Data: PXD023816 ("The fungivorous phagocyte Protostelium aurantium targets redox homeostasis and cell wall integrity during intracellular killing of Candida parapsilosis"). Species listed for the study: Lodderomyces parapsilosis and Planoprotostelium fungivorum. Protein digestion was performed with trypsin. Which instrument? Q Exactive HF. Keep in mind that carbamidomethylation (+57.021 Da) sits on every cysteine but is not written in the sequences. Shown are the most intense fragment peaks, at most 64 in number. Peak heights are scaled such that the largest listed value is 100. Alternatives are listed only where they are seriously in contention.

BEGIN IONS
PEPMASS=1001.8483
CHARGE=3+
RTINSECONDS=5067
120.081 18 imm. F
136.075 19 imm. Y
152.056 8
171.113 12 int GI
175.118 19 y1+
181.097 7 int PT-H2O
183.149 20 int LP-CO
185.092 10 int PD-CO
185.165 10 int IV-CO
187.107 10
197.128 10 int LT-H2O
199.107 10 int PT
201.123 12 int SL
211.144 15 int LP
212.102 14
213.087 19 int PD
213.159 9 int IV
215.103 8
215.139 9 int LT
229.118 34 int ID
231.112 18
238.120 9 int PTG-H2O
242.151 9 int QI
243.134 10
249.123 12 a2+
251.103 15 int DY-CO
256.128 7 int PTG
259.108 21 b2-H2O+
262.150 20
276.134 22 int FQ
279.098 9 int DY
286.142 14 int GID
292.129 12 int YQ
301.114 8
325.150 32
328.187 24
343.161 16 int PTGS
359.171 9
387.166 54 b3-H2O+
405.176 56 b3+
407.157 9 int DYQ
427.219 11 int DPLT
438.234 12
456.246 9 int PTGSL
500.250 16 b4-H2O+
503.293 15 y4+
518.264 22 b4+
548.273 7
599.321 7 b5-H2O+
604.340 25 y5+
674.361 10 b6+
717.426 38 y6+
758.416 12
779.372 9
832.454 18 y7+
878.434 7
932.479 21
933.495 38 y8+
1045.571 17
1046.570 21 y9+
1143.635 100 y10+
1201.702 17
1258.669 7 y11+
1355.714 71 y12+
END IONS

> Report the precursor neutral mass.
First m/z − 1.00728, then × 3: 3002.523 Da.

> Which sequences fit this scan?
EFQIVGIDYQPTGSLPDPLTDITSLQR [secure, 99%]